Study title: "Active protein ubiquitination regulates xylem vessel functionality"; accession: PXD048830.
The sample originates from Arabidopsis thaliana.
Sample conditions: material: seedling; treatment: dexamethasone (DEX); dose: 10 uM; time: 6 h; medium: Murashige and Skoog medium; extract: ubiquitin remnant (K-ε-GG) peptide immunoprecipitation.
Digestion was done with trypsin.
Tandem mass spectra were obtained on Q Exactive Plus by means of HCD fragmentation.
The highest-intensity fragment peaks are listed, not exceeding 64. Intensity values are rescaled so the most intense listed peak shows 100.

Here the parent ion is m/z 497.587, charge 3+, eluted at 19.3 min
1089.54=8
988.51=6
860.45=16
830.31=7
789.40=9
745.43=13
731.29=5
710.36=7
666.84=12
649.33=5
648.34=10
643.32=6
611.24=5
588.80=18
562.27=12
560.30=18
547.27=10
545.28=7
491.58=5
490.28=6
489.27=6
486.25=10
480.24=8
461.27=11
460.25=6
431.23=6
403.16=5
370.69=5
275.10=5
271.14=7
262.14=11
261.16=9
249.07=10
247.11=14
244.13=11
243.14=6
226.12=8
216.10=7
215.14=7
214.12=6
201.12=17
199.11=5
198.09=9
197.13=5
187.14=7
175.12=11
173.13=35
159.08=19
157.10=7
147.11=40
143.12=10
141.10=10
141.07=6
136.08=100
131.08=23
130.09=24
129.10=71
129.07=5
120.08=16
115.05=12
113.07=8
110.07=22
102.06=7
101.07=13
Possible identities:
- ASGVSTQAK(gg)DAVDK (prob. 99%)
Modifications: a diglycine remnant of ubiquitin on K9 | Monoisotopic mass: 1489.7372 Da | Explained intensity: 40% | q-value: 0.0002 | Residues the ladder does not order: D10-V12
Assignments:
101.07	imm(Q)
129.10	y1-H2O
130.09	y1-NH3
131.08	a2
141.07	b2-H2O
147.11	y1
159.08	b2
198.09	b3-H2O
216.10	b3
244.13	y2-H2O
262.14	y2
486.25	y8-NH3++
491.58	precursor-H2O+++
545.28	y9++
547.27	y5
588.80	y10++
666.84	y12++
710.36	y13++
789.40	y6
860.45	y7
988.51	y8